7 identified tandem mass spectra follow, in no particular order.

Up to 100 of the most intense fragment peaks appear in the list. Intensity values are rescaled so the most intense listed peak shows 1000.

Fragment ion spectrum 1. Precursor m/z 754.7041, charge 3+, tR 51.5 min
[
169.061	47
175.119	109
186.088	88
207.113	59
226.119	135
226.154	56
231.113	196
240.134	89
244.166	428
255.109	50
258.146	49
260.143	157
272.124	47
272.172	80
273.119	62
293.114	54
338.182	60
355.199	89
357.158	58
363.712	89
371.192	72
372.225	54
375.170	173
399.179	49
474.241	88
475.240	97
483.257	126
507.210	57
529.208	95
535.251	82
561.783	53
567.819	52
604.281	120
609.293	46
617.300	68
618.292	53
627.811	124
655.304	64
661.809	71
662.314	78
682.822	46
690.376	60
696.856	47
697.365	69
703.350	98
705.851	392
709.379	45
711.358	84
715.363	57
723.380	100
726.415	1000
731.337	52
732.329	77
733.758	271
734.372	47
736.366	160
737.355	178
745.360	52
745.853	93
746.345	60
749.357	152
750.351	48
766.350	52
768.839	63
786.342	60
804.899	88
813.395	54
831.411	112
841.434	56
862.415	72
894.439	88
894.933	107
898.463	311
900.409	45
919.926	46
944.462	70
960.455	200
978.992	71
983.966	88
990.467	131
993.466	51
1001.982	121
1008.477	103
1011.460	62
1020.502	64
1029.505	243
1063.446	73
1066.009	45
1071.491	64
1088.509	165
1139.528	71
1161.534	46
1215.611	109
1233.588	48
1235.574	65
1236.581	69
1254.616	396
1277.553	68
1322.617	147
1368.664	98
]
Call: MKDVYEKNPQMGDPGSLQPK
Probability correct: 99%
Molecular formula: C97H156N26O32S2; Precursor mass error: +3.7 ppm; Explained intensity: 50%; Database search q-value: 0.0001; From protein: Formin-binding protein 1-like (FNBP1L, Q5T0N5)
Peaks accounted for: 226.119 PQ internal, 226.154 y2-H2O, 240.134 EK-H2O internal, 244.166 y2, 258.146 EK internal, 260.143 b2, 293.114 YE internal, 355.199 y3-NH3, 357.158 b3-H2O, 363.712 y7²⁺, 372.225 y3, 375.170 b3, 474.241 b4, 483.257 PGSLQ internal, 507.210 DVYE internal, 529.208 PQMGD internal, 535.251 YEKN internal, 617.300 b10²⁺, 627.811 y12²⁺, 682.822 b11²⁺, 726.415 y7, 766.350 b6, 768.839 b13²⁺, 813.395 y15²⁺, 841.434 y8, 894.439 b7, 894.933 y16²⁺, 898.463 y9, 944.462 y17²⁺, 990.467 b8-H2O, 993.466 y18-NH3²⁺, 1001.982 y18²⁺, 1008.477 b8, 1029.505 y10, 1088.509 b9-NH3, 1233.588 b10, 1254.616 y12, 1368.664 y13

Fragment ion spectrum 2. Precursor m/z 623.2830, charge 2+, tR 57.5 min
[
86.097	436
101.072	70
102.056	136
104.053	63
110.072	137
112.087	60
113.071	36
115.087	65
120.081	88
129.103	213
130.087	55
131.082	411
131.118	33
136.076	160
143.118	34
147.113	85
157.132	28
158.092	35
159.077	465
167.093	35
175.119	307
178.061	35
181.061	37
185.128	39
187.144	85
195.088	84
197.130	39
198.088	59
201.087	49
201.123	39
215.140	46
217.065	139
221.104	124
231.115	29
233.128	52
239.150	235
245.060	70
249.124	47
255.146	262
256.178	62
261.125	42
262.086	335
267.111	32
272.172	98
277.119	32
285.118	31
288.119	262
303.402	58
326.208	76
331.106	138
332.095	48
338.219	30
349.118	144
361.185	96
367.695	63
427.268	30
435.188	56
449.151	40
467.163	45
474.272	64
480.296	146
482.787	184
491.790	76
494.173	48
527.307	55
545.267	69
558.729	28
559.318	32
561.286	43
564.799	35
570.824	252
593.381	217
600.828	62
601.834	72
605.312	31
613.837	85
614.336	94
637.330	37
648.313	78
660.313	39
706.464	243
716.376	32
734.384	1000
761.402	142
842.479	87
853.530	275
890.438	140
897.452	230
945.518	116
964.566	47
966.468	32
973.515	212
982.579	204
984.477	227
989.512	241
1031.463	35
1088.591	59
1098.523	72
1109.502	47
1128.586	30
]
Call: M(ox)NSYPYLADR
Probability correct: 99%
Molecular formula: C54H80N14O18S; Precursor mass error: +1.5 ppm; Explained intensity: 33%; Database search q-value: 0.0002; From protein: RNA-binding protein 7 (RBM7, Q9Y580)
Peaks accounted for: 86.097 imm(L/I), 104.053 imm(M), 112.087 imm(R-NH3), 136.076 imm(Y), 158.092 y1-NH3, 175.119 y1, 198.088 b2-CH4SO, 245.060 b2-NH3, 262.086 b2, 285.118 b3-CH4SO, 331.106 b3-H2O, 332.095 b3-NH3, 349.118 b3, 361.185 y3, 367.695 y6²⁺, 474.272 y4, 494.173 b4-H2O, 637.330 y5, 716.376 y6-H2O, 734.384 y6, 897.452 y7, 966.468 y8-H2O, 984.477 y8, 1098.523 y9

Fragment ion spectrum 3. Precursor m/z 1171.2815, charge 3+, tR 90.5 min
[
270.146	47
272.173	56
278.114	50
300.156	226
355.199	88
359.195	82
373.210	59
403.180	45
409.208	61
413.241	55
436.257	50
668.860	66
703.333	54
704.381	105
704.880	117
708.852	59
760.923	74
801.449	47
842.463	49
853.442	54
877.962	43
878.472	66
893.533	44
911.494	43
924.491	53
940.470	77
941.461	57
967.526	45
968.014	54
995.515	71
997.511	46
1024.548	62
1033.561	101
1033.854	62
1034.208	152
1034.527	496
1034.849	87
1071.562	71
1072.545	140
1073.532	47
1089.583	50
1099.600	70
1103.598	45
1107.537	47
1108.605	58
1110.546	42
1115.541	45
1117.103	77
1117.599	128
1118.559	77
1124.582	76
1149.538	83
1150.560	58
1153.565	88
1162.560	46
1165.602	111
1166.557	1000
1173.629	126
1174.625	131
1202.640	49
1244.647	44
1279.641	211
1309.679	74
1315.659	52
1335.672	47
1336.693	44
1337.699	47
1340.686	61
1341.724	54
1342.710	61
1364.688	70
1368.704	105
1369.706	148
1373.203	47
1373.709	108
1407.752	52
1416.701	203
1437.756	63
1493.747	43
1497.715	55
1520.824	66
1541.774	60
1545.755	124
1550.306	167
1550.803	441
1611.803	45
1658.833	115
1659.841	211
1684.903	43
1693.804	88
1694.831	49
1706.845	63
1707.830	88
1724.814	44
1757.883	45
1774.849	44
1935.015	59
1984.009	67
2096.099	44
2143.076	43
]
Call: AVELPEKQEQLAAIYAVLEHLPEANHNSLER
Probability correct: 99%
Molecular formula: C155H247N43O50; Precursor mass error: +3.4 ppm; Explained intensity: 53%; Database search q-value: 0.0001; From protein: Unconventional myosin-IXb (MYO9B, Q13459)
Peaks accounted for: 300.156 b3, 355.199 PEK internal, 413.241 b4, 668.860 b12²⁺, 704.381 b13²⁺, 704.880 b13²⁺ isotope, 708.852 y12²⁺, 760.923 b14²⁺, 842.463 b15²⁺, 877.962 b16²⁺, 878.472 b8-NH3, 940.470 y8, 1024.548 b9, 1071.562 y28³⁺, 1108.605 b20-NH3²⁺, 1117.103 b20²⁺, 1117.599 b20²⁺ isotope, 1149.538 y10-NH3, 1165.602 precursor-NH3³⁺, 1166.557 y10, 1173.629 b21²⁺, 1244.647 y22²⁺, 1279.641 y11, 1336.693 b12, 1337.699 b12 isotope, 1364.688 y24-NH3²⁺, 1373.203 y24²⁺, 1373.709 y24²⁺ isotope, 1407.752 b13, 1416.701 y12, 1520.824 b14, 1541.774 y27-NH3²⁺, 1545.755 y13, 1550.306 y27²⁺, 1550.803 y27²⁺ isotope, 1658.833 y14, 1659.841 y14 isotope, 1757.883 y15, 2096.099 b19

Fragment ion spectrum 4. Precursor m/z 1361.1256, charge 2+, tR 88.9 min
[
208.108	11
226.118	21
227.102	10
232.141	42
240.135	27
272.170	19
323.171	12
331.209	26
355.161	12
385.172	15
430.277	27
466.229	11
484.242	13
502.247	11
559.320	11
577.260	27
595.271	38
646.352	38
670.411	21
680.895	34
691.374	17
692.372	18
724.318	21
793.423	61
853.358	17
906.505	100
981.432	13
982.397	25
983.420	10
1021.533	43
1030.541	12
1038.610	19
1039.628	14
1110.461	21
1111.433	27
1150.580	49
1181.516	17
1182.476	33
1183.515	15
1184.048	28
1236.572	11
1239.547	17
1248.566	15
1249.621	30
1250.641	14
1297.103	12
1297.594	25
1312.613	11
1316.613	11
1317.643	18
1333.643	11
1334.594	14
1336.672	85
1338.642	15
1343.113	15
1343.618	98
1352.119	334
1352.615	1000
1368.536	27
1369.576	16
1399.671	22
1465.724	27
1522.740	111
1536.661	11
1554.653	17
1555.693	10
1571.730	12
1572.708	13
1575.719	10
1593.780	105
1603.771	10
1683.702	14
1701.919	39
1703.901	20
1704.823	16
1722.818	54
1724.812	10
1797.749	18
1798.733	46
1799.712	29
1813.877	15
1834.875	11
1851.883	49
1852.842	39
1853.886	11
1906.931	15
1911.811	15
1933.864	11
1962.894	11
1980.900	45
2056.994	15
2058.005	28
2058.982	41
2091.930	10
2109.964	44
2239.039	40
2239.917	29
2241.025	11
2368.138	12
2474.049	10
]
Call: QPEKEEEEEAGESVEDIFSEVVGR
Probability correct: 99%
Molecular formula: C114H177N29O48; Precursor mass error: +2.4 ppm; Explained intensity: 69%; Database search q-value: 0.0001; From protein: ATP-dependent RNA helicase DDX54 (DDX54, Q8TDD1)
Peaks accounted for: 208.108 b2-H2O, 226.118 b2, 227.102 PE internal, 232.141 y2, 331.209 y3, 355.161 b3, 430.277 y4, 466.229 b4-NH3, 484.242 PEKE internal, 559.320 y5, 595.271 b5-NH3, 646.352 y6, 724.318 b6-NH3, 793.423 y7, 853.358 b7-NH3, 906.505 y8, 982.397 b8-NH3, 1021.533 y9, 1110.461 b9-H2O, 1150.580 y10, 1182.476 b10-NH3, 1184.048 y21²⁺, 1248.566 y22²⁺, 1297.103 y23²⁺, 1297.594 y23²⁺ isotope, 1336.672 y12, 1352.119 precursor-H2O²⁺, 1352.615 precursor-NH3²⁺, 1368.536 b12-NH3, 1465.724 y13, 1522.740 y14, 1554.653 b14-NH3, 1593.780 y15, 1683.702 b15-NH3, 1704.823 y16-H2O, 1722.818 y16, 1911.811 b17-NH3, 1962.894 y18-H2O, 1980.900 y18, 2091.930 y19-H2O, 2109.964 y19

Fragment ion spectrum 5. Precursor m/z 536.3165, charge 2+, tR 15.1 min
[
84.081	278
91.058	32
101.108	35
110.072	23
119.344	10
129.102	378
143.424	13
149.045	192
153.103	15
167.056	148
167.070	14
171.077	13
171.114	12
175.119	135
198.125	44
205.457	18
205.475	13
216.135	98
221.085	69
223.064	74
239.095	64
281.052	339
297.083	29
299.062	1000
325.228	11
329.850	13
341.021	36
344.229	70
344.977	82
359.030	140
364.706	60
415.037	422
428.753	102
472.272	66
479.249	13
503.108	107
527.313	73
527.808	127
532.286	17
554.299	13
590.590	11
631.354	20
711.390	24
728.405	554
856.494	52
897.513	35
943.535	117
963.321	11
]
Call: KSKPVNKDR
Probability correct: 99%
Molecular formula: C45H82N16O14; Precursor mass error: -1.1 ppm; Explained intensity: 36%; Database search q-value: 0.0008; From protein: Small nuclear ribonucleoprotein Sm D2 (SNRPD2, P62316)
Peaks accounted for: 84.081 imm(K-NH3), 101.108 a1, 175.119 y1, 198.125 b2-H2O, 216.135 b2, 344.229 b3, 364.706 y6²⁺, 428.753 y7²⁺, 472.272 y8²⁺, 527.313 precursor-H2O²⁺, 527.808 precursor-NH3²⁺, 532.286 y4, 631.354 y5, 728.405 y6, 856.494 y7, 897.513 b8, 943.535 y8

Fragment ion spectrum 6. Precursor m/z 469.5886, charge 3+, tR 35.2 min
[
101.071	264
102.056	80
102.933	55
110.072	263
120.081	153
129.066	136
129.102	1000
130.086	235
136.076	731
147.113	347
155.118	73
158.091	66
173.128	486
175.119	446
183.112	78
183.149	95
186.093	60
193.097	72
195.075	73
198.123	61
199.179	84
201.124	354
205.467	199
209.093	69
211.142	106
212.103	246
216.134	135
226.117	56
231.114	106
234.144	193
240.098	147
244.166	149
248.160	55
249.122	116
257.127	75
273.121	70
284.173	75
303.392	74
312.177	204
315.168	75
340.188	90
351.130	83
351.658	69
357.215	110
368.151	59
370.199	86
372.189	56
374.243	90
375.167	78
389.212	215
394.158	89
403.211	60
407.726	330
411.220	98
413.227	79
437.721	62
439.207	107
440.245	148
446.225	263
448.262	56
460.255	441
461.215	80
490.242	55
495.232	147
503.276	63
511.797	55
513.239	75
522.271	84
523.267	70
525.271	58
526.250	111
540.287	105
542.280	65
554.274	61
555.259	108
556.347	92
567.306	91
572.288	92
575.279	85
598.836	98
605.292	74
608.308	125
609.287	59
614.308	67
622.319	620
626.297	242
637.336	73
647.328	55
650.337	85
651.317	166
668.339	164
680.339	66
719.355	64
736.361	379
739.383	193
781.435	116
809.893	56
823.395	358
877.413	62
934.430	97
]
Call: QQQQLLQQQHK
Probability correct: 95%
Molecular formula: C59H99N21O19; Precursor mass error: +1.0 ppm; Explained intensity: 29%
Peaks accounted for: 101.071 a1, 110.072 imm(H), 129.102 y1-H2O, 130.086 y1-NH3, 147.113 y1, 240.098 b2-NH3, 257.127 b2, 284.173 y2, 368.151 b3-NH3, 495.232 b4-H2O, 503.276 y8-NH3²⁺, 511.797 y8²⁺, 513.239 b4, 523.267 y4-NH3, 540.287 y4, 567.306 y9-NH3²⁺, 608.308 b5-H2O, 609.287 b5-NH3, 622.319 b10-NH3²⁺, 651.317 y5-NH3, 668.339 y5, 781.435 y6

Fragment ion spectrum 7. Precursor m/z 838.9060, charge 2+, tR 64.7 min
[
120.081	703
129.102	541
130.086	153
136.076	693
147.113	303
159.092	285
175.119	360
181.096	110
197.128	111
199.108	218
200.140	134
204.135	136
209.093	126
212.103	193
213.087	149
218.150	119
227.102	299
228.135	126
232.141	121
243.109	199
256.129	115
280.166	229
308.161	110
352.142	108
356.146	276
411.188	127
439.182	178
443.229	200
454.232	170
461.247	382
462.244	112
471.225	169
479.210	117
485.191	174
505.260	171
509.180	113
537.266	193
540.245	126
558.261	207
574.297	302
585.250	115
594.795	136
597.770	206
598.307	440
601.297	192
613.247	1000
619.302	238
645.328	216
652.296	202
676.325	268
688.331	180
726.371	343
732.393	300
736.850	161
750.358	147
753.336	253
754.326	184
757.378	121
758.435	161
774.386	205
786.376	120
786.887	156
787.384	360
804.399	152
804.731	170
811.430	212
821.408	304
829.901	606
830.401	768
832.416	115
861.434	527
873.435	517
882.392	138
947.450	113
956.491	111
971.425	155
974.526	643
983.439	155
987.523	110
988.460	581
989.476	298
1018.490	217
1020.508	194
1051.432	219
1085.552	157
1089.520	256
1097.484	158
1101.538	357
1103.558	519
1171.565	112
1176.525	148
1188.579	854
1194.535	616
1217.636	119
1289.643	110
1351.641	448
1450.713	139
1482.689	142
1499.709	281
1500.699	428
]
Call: EPVYSLDFQHGTAGR
Probability correct: 99%
Molecular formula: C74H109N21O24; Precursor mass error: +1.2 ppm; Explained intensity: 36%; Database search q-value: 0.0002; From protein: Chromatin assembly factor 1 subunit B (CHAF1B, Q13112)
Peaks accounted for: 120.081 imm(F), 136.076 imm(Y), 175.119 y1, 199.108 a2, 209.093 b2-H2O, 227.102 b2, 232.141 y2, 308.161 b3-H2O, 461.247 y5, 471.225 b4-H2O, 558.261 b5-H2O, 594.795 y11²⁺, 598.307 y6, 676.325 y12²⁺, 726.371 y7, 774.386 y14²⁺, 786.376 b7-H2O, 829.901 precursor-H2O²⁺, 830.401 precursor-NH3²⁺, 873.435 y8, 988.460 y9, 1101.538 y10, 1188.579 y11, 1351.641 y12, 1450.713 y13

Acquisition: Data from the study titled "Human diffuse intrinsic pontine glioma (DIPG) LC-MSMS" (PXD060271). The sample was sourced from Homo sapiens. Sample conditions: material: cells; extract: anti-Flag immunoprecipitation. Digestion was done with trypsin. Fragment spectra were generated by HCD and measured on Q Exactive HF.